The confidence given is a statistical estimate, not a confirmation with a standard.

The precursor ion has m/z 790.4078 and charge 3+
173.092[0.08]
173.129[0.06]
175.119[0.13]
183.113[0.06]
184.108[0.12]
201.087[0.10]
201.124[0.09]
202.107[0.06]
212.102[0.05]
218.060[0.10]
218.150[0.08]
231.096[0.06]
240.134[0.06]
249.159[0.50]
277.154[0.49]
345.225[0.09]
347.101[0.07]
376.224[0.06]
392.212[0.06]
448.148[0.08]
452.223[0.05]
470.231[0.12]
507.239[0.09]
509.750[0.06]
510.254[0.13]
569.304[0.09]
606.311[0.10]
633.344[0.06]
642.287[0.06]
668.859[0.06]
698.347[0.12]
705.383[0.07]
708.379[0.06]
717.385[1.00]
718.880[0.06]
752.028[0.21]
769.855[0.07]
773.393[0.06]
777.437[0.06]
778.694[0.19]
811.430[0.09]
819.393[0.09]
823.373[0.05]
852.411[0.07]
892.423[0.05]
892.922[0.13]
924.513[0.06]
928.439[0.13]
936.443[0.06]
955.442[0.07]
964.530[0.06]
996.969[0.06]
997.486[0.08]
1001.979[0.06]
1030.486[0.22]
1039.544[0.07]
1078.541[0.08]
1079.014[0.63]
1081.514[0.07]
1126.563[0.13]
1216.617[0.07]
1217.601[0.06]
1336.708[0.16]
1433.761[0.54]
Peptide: YLVTEGC(cam)IPPLSDLLEVHDAK
Probability: 99%
Other candidates: none close
Modifications: carbamidomethylation on C7 | Calculated monoisotopic mass: 2368.1984 Da | Precursor error: +1.3 ppm | Matched intensity: 55% | Bond coverage: 14 of 20 | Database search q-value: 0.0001 | From protein: Importin subunit alpha (Esi_0254_0021, D8LJF5) | Residues: 423-443 | Protein's organism: Ectocarpus siliculosus
Marked peaks: 218.15 [y2], 470.23 [y4], 569.30 [y5], 698.35 [y6], 811.43 [y7], 924.51 [y8], 1039.54 [y9], 1126.56 [y10], 1336.71 [y12], 668.86 [y12^2], 1433.76 [y13], 717.39 [y13^2], 997.49 [y18^2], 277.15 [b2], 376.22 [b3], 606.31 [b5], 823.37 [b7], 936.44 [b8], 201.12 [y2-NH3], 452.22 [y4-H2O], 708.38 [y13-H2O^2], 249.16 [a2], 218.06 [internal GC(cam)], 231.10 [internal TE], 347.10 [internal EGC(cam)], 448.15 [internal TEGC(cam)], 510.25 [internal PPLSD]

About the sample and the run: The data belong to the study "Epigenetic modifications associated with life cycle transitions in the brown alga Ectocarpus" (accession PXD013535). Species: Ectocarpus siliculosus. Recorded for this sample: strain: Ec32; material: histones from isolated nuclei; extract: acid-extracted histones, SDS-PAGE gel band, protease digest. Digestion enzyme: trypsin. These are HCD spectra acquired on Q Exactive HF-X.